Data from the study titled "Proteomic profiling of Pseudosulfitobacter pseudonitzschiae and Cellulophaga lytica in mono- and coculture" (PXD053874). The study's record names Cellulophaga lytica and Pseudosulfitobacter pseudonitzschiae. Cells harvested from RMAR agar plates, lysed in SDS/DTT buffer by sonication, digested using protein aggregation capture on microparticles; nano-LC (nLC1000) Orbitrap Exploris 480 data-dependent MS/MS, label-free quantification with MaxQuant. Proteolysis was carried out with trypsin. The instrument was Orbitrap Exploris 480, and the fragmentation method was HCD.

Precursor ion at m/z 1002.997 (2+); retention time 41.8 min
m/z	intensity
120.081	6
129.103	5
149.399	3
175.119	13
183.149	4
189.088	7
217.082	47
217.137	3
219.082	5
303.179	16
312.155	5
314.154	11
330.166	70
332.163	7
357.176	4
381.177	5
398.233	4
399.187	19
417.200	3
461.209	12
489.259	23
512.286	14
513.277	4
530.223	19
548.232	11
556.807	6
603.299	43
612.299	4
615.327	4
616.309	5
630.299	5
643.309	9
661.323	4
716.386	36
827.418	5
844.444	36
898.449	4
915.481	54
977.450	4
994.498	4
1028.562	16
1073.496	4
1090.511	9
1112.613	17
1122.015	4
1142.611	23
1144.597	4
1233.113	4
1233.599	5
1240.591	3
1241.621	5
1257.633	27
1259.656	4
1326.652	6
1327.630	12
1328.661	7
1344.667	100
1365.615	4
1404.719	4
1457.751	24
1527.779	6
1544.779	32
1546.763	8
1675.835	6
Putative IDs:
1. SELMSISDNLAQLNWQR	0.99
Monoisotopic mass: 2003.9735 Da
Backbone bonds with an ion: 15 of 16
From protein: UPF0246 protein Celly_0562 (Celly_0562, F0RAK4)
Protein's organism: Cellulophaga lytica
Neutral mass: 2003.979 Da
Cleavage: one end was not made by the enzyme
Order not shown by the fragments: S1-E2
Peak labels:
120.081	6	unassigned
129.103	5	unassigned
149.399	3	unassigned
175.119	13	y1
183.149	4	unassigned
189.088	7	a2
217.082	47	b2
217.137	3	unassigned
219.082	5	internal-MS
303.179	16	y2
312.155	5	b3-18
314.154	11	internal-LMS-18
330.166	70	b3
332.163	7	internal-LMS
357.176	4	unassigned
381.177	5	unassigned
398.233	4	unassigned
399.187	19	unassigned
417.200	3	unassigned
461.209	12	b4
489.259	23	y3
512.286	14	unassigned
513.277	4	unassigned
530.223	19	b5-18
548.232	11	unassigned
556.807	6	unassigned
603.299	43	y4
612.299	4	unassigned
615.327	4	unassigned
616.309	5	unassigned
630.299	5	unassigned
643.309	9	b6-18
661.323	4	b6
716.386	36	y5
827.418	5	y6-17
844.444	36	y6
898.449	4	y7-17
915.481	54	y7
977.450	4	unassigned
994.498	4	unassigned
1028.562	16	y8
1073.496	4	unassigned
1090.511	9	b10
1112.613	17	unassigned
1122.015	4	unassigned
1142.611	23	y9
1144.597	4	unassigned
1233.113	4	unassigned
1233.599	5	unassigned
1240.591	3	unassigned
1241.621	5	unassigned
1257.633	27	y10
1259.656	4	unassigned
1326.652	6	y11-18
1327.630	12	y11-17
1328.661	7	unassigned
1344.667	100	y11
1365.615	4	unassigned
1404.719	4	unassigned
1457.751	24	y12
1527.779	6	unassigned
1544.779	32	y13
1546.763	8	unassigned
1675.835	6	y14